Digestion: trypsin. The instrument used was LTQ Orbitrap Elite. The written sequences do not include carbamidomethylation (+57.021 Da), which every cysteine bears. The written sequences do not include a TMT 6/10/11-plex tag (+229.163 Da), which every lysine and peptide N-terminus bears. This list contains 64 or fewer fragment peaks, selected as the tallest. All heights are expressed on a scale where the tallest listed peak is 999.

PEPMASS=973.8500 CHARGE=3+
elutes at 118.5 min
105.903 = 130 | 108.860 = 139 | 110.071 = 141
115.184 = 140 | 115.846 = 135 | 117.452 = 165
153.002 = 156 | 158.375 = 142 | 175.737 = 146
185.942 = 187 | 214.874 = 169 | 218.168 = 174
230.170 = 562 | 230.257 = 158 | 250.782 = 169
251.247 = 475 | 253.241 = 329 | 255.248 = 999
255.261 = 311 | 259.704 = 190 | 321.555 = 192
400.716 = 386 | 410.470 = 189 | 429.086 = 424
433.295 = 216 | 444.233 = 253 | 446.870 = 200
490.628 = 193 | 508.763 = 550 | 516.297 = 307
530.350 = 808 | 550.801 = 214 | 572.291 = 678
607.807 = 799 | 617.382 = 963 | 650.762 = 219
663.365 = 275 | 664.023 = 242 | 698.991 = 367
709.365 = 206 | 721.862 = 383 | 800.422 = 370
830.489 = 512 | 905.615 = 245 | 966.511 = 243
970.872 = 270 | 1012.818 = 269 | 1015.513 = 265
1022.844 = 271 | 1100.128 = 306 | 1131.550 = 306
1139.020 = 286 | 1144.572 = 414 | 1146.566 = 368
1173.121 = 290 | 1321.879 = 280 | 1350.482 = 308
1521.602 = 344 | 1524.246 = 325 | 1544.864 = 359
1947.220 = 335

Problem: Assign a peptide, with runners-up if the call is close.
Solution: QGTFHSQQALDYGSQLVGGVSPGK
Match probability: 0.99

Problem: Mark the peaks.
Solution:
- 433.295: y2
- 530.350: y3
- 617.382: y4
- 830.489: y7
- 516.297: b3
- 663.365: b4
- 800.422: b5
- 400.716: b5^2
- 444.233: b6^2
- 1015.513: b7
- 572.291: b8^2
- 607.807: b9^2
- 721.862: b11^2
- 110.071: imm H
- 230.170: intact tag